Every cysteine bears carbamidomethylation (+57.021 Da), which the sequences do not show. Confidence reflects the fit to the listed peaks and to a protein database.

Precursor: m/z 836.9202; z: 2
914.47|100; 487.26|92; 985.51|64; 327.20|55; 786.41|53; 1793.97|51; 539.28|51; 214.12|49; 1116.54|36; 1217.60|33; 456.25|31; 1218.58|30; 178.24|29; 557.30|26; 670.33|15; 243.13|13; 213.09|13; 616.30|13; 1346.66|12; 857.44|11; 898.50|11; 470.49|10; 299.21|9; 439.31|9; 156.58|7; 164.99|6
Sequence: [Carbamyl]-AVLETMAGAGLEPTNR (confidence 90%)
PTMs: carbamylation on the N-terminus
Calculated monoisotopic mass: 1671.8250 Da
Error: +0.5 ppm
Intensity explained: 79%
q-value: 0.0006
Assignments:
- 487.26: y4
- 616.30: y5
- 786.41: y7
- 857.44: y8
- 914.47: y9
- 985.51: y10
- 1116.54: y11
- 1217.60: y12
- 214.12: b2
- 327.20: b3
- 456.25: b4
- 557.30: b5
- 539.28: b5-H2O
- 670.33: b6-H2O
- 299.21: a3
- 243.13: LE internal

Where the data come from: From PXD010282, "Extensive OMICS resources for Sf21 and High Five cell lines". The study's record names Spodoptera frugiperda and Trichoplusia ni. Sample conditions: strain: High Five; material: cells; extract: tryptic peptides, high pH reversed-phase prefractionated; method: MaxQuant Andromeda peak list, HCD FTMS. The protease used was trypsin. Charge deconvolution was applied to those fragments whose charge was readable.